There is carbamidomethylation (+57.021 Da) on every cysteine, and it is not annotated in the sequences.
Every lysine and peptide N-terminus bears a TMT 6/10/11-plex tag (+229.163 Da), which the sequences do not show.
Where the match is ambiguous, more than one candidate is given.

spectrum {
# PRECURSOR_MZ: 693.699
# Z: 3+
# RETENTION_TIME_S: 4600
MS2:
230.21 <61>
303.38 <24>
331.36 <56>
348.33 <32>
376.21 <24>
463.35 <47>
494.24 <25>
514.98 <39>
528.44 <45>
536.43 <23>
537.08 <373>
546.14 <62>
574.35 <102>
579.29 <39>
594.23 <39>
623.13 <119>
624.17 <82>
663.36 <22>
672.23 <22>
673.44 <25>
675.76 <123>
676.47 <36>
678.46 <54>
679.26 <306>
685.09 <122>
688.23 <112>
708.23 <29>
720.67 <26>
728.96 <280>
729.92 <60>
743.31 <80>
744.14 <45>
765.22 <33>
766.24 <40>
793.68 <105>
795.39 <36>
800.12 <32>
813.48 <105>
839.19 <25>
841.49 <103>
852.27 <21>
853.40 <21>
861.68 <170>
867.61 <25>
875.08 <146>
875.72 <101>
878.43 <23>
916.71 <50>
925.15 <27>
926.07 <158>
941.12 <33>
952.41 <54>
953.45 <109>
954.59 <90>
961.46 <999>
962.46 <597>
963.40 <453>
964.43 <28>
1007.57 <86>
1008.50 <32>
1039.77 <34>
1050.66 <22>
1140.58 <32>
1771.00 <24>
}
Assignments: 728.96 [y11++]; 875.08 [y13++]; 623.13 [b3+]; 793.68 [y12++]; 743.31 [b11++]; 331.36 [b1+]; 463.35 [y2+]; 594.23 [y3+]; 676.47 [b4-H2O+]; 765.22 [b5+]; 800.12 [b12-H2O++]; 708.23 [y4+]; 494.24 [b2+]; 376.21 [y1+]; 878.43 [b6+]; 1050.66 [y7+]
First choice: TYEAALETIQNMSK plus a sodium ion in place of a proton (+21.982 Da), site not determined 40%

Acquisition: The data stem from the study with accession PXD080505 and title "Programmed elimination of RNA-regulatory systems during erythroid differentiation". The study covers Homo sapiens and Mus musculus. Sorted reticulocytes lysed in urea, reduced/alkylated, chloroform-methanol precipitated, Trypsin/LysC digested, TMT labeled, pooled, basic pH reversed-phase fractionated (12 fractions), nanoLC on Accucore C18, Orbitrap Lumos/Ascend with FAIMS in SPS-MS3 mode. Sample details: material: sorted blood reticulocytes; method: TMT multiplexed, SPS-MS3 with FAIMS; fraction: BPRP fraction 11. Proteins were subjected to digestion with trypsin. The experiment used CID for fragmentation. MS2 resolution: low (0.5 m/z tolerance).